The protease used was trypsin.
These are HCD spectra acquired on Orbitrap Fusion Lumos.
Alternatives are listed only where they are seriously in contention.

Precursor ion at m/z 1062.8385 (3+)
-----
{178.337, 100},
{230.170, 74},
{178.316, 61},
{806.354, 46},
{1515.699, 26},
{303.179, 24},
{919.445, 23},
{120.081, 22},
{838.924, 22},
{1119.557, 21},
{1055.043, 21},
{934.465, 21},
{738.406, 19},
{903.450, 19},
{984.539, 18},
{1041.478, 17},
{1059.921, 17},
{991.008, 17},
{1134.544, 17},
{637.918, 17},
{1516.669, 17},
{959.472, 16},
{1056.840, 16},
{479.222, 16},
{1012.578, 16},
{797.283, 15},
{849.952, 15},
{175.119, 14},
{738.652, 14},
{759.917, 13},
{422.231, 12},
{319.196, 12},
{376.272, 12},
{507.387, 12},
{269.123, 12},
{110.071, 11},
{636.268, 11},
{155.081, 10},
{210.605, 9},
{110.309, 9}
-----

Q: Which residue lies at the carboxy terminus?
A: The residue is arginine (R).

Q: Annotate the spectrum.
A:
  120.081 immonium F
  175.119 y1
  230.170 tag ion
  303.179 y2
  806.354 b5
  838.924 y11(2+)
  903.450 y12(2+)
  919.445 b6
  934.465 b11(2+)
  959.472 y13-NH3(2+)
  991.008 b12(2+)
  1055.043 b13(2+)
  1056.840 prec-H2O(3+)
  1119.557 b14(2+)
  1134.544 y15(2+)

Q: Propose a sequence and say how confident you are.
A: [+229.1629]-MNESDIWFEEK[+229.1629]LQEVEC[+57.0215]EEQR - 99%

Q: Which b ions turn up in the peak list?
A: b5, b6, b11, b12, b13 and b14.